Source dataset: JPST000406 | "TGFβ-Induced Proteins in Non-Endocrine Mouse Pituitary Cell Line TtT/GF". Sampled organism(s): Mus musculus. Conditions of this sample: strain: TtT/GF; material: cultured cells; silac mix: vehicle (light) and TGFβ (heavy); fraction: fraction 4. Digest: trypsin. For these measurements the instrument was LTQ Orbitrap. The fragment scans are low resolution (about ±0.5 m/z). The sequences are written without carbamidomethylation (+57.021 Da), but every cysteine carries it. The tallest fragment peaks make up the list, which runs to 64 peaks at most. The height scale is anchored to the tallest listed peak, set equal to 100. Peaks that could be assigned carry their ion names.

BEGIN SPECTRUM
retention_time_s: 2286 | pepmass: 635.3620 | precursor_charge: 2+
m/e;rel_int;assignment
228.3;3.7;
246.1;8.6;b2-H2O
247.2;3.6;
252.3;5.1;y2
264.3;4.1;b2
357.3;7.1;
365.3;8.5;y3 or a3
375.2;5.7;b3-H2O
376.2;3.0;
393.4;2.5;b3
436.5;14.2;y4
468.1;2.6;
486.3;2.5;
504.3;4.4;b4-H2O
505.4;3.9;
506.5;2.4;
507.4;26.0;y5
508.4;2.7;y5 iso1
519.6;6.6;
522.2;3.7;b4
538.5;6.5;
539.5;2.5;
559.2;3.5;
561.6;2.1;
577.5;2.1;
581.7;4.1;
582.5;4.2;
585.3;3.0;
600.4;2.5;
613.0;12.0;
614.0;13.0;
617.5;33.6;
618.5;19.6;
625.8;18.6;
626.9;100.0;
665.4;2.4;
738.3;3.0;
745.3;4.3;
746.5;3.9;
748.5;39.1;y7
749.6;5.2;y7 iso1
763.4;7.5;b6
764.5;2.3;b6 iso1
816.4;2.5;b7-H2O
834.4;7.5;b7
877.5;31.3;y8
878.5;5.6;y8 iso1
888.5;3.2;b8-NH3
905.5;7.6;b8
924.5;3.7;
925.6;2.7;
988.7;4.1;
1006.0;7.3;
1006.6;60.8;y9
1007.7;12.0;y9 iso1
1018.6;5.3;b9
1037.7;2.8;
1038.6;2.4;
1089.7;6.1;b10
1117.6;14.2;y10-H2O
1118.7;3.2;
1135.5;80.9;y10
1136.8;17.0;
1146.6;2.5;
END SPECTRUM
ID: K[Label:13C(6)]EEELQAALAR[Label:13C(6)], probability 0.99
Calculated mass: 1268.7127 Da
Order not fixed by the main ion series: L5-Q6